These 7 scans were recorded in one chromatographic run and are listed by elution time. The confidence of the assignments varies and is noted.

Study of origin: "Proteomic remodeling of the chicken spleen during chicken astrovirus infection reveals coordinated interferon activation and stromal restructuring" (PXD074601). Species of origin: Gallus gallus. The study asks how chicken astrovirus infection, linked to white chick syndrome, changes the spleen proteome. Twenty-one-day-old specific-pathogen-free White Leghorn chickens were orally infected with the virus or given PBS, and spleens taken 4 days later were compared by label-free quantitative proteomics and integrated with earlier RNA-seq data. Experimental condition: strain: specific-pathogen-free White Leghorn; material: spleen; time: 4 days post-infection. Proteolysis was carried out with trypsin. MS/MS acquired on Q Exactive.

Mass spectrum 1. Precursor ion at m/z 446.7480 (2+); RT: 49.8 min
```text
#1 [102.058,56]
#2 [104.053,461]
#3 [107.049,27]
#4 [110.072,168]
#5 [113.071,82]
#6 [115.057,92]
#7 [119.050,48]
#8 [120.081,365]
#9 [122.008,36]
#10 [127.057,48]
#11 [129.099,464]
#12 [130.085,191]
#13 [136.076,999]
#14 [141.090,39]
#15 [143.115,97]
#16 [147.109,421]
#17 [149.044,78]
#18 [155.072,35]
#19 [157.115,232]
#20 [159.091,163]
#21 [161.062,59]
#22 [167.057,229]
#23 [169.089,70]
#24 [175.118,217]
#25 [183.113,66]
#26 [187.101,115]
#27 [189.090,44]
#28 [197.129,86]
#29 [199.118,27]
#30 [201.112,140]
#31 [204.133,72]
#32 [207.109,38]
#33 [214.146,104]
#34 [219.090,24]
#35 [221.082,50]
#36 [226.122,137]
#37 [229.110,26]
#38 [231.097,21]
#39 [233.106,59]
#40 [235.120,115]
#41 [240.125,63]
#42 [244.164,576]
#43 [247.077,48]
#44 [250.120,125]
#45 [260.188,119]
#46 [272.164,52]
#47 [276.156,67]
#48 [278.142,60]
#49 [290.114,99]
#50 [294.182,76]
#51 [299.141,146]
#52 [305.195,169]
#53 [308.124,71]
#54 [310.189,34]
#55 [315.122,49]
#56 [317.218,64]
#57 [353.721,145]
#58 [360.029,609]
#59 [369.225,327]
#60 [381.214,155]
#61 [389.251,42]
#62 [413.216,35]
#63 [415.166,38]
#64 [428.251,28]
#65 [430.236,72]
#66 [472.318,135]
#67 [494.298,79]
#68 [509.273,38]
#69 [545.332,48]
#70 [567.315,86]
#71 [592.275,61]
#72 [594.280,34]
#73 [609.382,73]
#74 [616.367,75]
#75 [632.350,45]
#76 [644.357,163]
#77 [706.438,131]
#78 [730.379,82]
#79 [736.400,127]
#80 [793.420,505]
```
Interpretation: VGGGQLSFK (prob. 85%)
Calculated monoisotopic mass: 891.4814 Da
Bonds covered: 5 of 8
Explained peaks: [(120.081, "immonium F"), (130.085, "y1-NH3"), (294.182, "y2"), (381.214, "y3"), (494.298, "y4"), (736.400, "y7"), (793.420, "y8")]

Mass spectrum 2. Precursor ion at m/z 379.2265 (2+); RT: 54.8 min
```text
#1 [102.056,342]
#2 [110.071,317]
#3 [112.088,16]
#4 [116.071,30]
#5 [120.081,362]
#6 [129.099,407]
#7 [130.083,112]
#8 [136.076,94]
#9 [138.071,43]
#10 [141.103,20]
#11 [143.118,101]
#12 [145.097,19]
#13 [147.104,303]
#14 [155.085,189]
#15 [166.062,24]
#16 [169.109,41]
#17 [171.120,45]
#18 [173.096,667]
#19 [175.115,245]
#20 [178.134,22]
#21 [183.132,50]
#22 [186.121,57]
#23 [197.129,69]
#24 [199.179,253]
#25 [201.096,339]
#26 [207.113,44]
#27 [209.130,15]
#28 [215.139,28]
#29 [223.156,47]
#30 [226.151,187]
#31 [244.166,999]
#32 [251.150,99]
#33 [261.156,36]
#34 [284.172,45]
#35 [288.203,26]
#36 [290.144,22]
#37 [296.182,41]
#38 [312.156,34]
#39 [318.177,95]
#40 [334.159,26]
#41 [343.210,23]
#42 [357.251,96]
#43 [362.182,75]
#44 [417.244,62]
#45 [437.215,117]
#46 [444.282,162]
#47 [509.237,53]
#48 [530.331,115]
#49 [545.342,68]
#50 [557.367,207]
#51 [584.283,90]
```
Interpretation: AEISLPK (prob. 65%) or AEISIPK (prob. 10%)
The I/L forms fit the peaks equally well.
Explained peaks for the leading candidate: [(102.056, "immonium E"), (244.166, "y2"), (357.251, "y3"), (444.282, "y4"), (557.367, "y5")]

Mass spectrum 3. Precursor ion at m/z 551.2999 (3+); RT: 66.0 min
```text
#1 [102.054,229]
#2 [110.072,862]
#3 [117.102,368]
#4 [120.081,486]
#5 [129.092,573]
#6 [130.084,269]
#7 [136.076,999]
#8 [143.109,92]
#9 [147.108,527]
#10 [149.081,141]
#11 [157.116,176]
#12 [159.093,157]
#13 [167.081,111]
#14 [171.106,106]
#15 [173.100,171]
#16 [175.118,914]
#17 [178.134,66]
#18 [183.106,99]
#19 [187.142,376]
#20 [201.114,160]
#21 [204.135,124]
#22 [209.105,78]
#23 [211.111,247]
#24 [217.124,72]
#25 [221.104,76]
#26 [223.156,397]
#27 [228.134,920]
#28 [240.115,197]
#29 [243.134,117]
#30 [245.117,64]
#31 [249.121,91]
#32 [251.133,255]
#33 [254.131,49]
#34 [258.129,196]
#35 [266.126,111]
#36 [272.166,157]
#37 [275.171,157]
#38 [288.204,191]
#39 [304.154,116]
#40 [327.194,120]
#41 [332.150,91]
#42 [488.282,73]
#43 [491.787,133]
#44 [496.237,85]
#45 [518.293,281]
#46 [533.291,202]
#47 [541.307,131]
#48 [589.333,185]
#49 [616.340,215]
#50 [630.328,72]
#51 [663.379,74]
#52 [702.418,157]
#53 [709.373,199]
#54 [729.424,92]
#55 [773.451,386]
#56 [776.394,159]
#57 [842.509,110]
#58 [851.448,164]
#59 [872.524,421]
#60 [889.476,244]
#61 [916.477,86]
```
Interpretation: no peptide assigned

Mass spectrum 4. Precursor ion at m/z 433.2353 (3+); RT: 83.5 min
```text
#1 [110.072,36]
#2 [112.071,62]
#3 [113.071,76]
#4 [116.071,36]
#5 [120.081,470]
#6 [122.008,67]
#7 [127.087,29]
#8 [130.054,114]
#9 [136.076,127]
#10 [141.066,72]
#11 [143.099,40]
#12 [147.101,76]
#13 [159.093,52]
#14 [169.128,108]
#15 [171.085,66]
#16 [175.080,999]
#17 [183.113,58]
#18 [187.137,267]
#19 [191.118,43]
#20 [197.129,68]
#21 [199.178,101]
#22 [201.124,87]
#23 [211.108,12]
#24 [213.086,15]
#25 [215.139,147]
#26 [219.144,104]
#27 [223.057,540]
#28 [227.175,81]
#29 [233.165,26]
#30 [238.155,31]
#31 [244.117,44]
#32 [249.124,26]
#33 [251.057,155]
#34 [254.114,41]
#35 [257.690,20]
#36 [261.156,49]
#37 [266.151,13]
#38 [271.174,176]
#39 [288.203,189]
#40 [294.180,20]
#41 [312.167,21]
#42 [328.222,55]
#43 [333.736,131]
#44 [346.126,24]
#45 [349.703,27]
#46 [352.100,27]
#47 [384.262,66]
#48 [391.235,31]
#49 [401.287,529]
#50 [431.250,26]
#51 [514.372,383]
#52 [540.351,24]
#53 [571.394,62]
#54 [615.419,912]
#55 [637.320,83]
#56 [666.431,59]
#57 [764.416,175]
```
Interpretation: no peptide assigned

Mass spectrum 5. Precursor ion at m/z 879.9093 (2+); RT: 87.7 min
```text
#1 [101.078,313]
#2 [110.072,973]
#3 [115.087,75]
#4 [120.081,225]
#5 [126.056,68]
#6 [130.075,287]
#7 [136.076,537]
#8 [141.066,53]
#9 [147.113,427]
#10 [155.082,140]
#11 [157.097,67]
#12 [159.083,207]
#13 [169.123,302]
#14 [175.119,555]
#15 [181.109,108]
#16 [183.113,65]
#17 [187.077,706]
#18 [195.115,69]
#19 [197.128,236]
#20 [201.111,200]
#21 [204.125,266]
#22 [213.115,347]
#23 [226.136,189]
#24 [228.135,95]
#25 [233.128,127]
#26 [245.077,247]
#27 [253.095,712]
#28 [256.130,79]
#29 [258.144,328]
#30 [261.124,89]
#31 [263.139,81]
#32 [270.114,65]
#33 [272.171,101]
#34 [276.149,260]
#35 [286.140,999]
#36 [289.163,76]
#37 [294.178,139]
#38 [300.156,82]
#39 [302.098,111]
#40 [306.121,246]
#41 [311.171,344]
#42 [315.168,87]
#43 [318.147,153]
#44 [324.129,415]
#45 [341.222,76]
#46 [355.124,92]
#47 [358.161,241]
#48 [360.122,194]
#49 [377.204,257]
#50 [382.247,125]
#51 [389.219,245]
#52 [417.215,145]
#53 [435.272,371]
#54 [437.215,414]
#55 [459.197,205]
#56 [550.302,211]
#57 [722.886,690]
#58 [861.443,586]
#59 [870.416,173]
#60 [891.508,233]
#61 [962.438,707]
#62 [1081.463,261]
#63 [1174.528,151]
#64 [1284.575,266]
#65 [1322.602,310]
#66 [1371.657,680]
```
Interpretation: HDALLQC[+45.9877]AQQDITEK (prob. 90%)
Calculated monoisotopic mass: 1757.8077 Da
Bonds covered: 8 of 14
Species: Gallus gallus
Explained peaks: [(110.072, "immonium H"), (147.113, "y1"), (253.095, "b2"), (258.144, "y2-H2O"), (300.156, "internal-DAL"), (306.121, "b3-H2O"), (324.129, "b3"), (377.204, "y3"), (437.215, "b4"), (550.302, "b5"), (861.443, "y7"), (1081.463, "y9"), (1322.602, "y11")]

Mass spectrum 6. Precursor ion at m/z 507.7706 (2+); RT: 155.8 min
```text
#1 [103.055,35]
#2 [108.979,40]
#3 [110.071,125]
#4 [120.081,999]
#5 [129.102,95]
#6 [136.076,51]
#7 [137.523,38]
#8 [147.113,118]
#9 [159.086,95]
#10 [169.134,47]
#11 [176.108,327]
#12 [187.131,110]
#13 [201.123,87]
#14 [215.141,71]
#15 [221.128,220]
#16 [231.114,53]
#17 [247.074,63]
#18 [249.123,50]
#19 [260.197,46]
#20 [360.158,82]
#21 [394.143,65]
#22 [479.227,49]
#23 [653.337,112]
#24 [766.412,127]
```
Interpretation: FTLMDFLK (prob. 80%)
Explained peaks: [(120.081, "immonium F"), (129.102, "y1-H2O"), (147.113, "y1"), (215.141, "internal-TL"), (221.128, "a2"), (231.114, "b2-H2O"), (247.074, "internal-MD"), (249.123, "b2"), (260.197, "y2"), (360.158, "internal-LMD"), (394.143, "internal-MDF"), (653.337, "y5"), (766.412, "y6")]

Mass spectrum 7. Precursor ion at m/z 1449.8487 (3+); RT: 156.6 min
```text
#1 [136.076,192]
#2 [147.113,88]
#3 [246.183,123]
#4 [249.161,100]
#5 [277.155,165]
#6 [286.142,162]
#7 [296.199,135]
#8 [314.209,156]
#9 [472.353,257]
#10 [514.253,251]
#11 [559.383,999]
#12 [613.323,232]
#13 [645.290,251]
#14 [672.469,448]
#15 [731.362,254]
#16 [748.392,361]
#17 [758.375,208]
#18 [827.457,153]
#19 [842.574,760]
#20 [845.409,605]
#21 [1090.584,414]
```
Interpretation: not identified